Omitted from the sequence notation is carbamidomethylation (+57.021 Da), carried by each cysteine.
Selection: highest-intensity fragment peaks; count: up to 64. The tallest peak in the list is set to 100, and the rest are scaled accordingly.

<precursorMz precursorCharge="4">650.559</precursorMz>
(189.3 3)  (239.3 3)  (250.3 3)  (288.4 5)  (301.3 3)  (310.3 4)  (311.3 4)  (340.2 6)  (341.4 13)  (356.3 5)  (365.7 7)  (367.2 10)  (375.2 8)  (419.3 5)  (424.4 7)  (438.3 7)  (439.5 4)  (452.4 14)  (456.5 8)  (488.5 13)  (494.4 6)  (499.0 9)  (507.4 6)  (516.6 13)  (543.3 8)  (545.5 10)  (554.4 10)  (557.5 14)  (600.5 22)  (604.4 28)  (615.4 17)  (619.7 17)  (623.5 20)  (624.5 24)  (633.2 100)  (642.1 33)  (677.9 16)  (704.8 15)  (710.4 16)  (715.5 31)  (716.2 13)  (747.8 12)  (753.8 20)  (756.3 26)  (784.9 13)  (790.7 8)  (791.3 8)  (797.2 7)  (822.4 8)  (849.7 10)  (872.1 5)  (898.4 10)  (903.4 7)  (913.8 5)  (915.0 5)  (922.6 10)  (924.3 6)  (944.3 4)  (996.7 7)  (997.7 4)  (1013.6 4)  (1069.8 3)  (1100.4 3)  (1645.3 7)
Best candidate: [Delta:H(2)C(2)]-ADKDYHFKVDNDENEHQLSLR
Confidence: 0.85
Modifications: an acetaldehyde adduct on the N-terminus; Calculated monoisotopic mass: 2598.2099 Da; Share of listed intensity explained: 37%; Backbone bonds with an ion: 10 of 20; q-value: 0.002; Source protein: Nucleophosmin (NPM1, P06748); Residues: 25-45; Stretches of unproven order: A1-K3, F7-K8, V9-D10, N11-E13, N14-E15, H16-Q17, L18-S19, L20-R21
Ions assigned: y2 288.4, y4 488.5, y8 996.7, y8 2+ 499.0, y11 2+ 677.9, y13 2+ 784.9, y15 2+ 922.6, y17 3+ 715.5, b3 341.4, b4 456.5, b5 619.7, b5 2+ 310.3, b6 756.3, b8 2+ 516.6, b10 2+ 623.5, b15 2+ 924.3, b17 3+ 704.8, y15-H2O 2+ 913.8, b4-H2O 438.3, b8-H2O 1013.6, b7 2+ or y11 3+ 452.4, y6 or y18 3+ 753.8, y8 13C 997.7

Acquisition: The sample derives from Homo sapiens. Experimental condition: strain: MCF-7; material: cells; extract: immunoprecipitate, in-gel trypsin digest. Proteins were digested with trypsin. MS2 resolution: low (0.5 m/z tolerance).